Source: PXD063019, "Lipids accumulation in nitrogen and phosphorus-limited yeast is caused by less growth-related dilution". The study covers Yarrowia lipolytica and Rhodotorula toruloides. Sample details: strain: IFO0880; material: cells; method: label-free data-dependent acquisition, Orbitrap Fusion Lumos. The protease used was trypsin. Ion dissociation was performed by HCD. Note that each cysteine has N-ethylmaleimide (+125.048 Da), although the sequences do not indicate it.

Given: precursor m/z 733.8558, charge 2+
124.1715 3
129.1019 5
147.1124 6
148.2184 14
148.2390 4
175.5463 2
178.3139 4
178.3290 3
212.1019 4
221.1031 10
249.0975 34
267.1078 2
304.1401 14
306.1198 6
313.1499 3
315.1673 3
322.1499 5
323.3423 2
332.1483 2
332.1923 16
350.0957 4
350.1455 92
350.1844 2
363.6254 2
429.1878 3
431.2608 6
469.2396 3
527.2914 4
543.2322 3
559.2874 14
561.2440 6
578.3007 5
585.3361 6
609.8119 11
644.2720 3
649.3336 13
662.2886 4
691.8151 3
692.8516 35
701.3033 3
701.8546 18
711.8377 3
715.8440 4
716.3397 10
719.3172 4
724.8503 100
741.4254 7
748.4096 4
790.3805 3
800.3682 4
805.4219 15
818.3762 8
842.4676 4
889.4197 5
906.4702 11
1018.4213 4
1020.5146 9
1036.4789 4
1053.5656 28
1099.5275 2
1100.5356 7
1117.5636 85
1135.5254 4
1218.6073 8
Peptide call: [-17.0265]-QHTPNTGVAM[+15.9949]VGQK
Probability: 99%
Modifications: cyclisation to pyroglutamate on the N-terminus and oxidation on M10
Chemical formula: C61H99N19O21S
Calculated monoisotopic mass: 1465.6984 Da
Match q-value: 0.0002
Protein's organism: Rhodotorula toruloides
Neutral mass: 1465.697 Da
What each peak is: {"129.1019": "y1-H2O", "147.1124": "y1", "212.1019": "internal-PN", "221.1031": "a2", "249.0975": "b2", "313.1499": "internal-TPN", "315.1673": "y3-NH3", "322.1499": "a3", "332.1923": "y3", "350.1455": "b3", "429.1878": "b4-H2O", "431.2608": "y4", "469.2396": "internal-PNTGV", "527.2914": "y11-CH4SO++", "543.2322": "b5-H2O", "559.2874": "y11++", "561.2440": "b5", "578.3007": "y5", "585.3361": "y6-CH4SO", "609.8119": "y12++", "644.2720": "b6-H2O", "649.3336": "y6", "662.2886": "b6", "701.3033": "b7-H2O", "701.8546": "p-CH4SO++", "719.3172": "b7", "724.8503": "p-H2O++", "741.4254": "y8-CH4SO", "748.4096": "y7", "790.3805": "a8", "800.3682": "b8-H2O", "805.4219": "y8", "818.3762": "b8", "842.4676": "y9-CH4SO", "889.4197": "b9", "906.4702": "y9", "1020.5146": "y10", "1053.5656": "y11-CH4SO", "1100.5356": "y11-NH3", "1117.5636": "y11", "1135.5254": "b11", "1218.6073": "y12"}